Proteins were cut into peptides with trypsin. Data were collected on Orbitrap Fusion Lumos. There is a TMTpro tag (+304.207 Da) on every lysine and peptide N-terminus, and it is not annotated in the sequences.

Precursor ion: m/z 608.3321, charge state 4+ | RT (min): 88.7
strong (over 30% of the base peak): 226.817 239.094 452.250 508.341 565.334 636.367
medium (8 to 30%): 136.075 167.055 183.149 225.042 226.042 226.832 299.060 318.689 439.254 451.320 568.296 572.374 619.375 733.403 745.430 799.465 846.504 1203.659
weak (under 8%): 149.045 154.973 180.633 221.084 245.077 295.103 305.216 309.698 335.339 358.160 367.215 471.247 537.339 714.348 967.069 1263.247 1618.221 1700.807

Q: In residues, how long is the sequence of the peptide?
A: 16 residues in total.

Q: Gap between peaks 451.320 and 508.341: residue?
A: Measured gap 57.021 versus residue mass 57.021: a match to glycine (G).

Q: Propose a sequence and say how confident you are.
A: M(+15.99)IAPILDEIADEYQGK (firm)

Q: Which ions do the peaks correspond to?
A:
136.08,imm(Y)
245.08,internal DE
305.22,cleaved tag
358.16,internal LDE
439.25,internal PILD
451.32,y1
452.25,b1
471.25,internal ILDE
508.34,y2
537.34,a2
565.33,b2
568.30,internal PILDE
572.37,b3-64
619.38,y3-17
636.37,b3
799.47,y4
846.50,b5
1203.66,b8